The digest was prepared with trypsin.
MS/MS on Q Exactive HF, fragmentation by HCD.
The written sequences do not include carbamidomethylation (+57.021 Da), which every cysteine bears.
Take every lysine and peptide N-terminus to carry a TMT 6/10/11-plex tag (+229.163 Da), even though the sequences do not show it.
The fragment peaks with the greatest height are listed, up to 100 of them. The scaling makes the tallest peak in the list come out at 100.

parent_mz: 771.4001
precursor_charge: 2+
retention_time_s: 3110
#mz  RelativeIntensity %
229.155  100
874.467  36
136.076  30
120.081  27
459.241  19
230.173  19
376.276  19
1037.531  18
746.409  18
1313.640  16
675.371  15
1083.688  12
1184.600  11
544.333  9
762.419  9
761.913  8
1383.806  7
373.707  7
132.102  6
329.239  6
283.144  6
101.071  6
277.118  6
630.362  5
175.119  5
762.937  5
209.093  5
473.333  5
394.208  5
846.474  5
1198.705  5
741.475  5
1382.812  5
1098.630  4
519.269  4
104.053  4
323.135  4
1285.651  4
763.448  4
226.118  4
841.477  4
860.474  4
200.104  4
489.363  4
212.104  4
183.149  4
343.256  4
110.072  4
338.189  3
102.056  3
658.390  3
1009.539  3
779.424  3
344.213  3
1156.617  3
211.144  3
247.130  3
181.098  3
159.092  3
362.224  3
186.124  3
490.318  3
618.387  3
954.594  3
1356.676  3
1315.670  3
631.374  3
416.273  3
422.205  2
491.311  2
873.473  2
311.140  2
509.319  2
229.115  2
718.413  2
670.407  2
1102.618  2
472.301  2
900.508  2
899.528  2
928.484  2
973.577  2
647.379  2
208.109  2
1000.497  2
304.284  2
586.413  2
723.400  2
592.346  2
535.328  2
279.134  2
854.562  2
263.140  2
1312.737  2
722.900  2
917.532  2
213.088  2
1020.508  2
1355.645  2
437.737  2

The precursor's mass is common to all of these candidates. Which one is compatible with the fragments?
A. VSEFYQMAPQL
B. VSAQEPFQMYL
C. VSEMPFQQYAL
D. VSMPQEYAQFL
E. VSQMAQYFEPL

VSQMAQYFEPL (E). The number of matched b and y ions is 3 for A, 4 for B, 3 for C, 3 for D and 11 for E.

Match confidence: firm, 99%
Ion assignments: 101.071 [imm Q] | 102.056 [imm E] | 104.053 [imm M] | 120.081 [imm F] | 132.102 [y1] | 136.076 [imm Y] | 200.104 [AQ internal] | 211.144 [y2-H2O] | 229.155 [y2] | 277.118 [FE internal] | 283.144 [YF-CO internal] | 311.140 [YF internal] | 329.239 [b1] | 416.273 [b2] | 544.333 [b3] | 647.379 [a4] | 675.371 [b4] | 718.413 [a5] | 746.409 [b5] | 846.474 [a6] | 874.467 [b6] | 1009.539 [a7] | 1020.508 [b7-NH3] | 1037.531 [b7] | 1184.600 [b8] | 1285.651 [a9] | 1313.640 [b9]